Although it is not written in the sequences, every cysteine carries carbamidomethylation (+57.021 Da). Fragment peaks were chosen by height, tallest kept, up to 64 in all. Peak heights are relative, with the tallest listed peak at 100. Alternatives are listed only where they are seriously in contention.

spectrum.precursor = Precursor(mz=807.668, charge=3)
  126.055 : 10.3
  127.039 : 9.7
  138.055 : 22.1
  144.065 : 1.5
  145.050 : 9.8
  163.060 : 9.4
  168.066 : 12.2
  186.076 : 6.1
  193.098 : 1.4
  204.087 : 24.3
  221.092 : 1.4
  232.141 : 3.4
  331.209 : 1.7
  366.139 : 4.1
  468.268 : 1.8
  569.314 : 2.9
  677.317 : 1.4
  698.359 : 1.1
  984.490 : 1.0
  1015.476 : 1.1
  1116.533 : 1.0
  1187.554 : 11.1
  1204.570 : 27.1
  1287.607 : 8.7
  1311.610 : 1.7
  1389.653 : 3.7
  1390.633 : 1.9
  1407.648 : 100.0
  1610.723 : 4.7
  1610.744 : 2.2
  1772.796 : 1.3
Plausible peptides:
1. GYATN[+1216.4229]ETHVGR: probable, 90%
PTMs: an N-glycan of composition HexNAc2Hex5 on N5
Elemental formula: C96H153N19O53
Theoretical neutral mass: 2419.9861 Da
Explained intensity: 75%
Cleavages seen: 6 of 10
Marked peaks: y2 232.141; y3 331.209; y4 468.268; y5 569.314; y6 698.359; y9 984.490; b2 221.092; a2 193.098; HexNAc fragment oxonium 138.055; HexNAc fragment oxonium 144.065; HexNAc-2H2O oxonium 168.066; HexNAc-H2O oxonium 186.076; HexNAc oxonium 204.087; HexHexNAc oxonium 366.139; Y0 1204.570; Y1 1407.648; Y2 1610.723; Y3 1772.796

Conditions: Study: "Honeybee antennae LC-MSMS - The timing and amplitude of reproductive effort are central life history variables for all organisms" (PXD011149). Source organism: Apis mellifera. Protease for the digest: trypsin. Mass spectrometer: Q Exactive.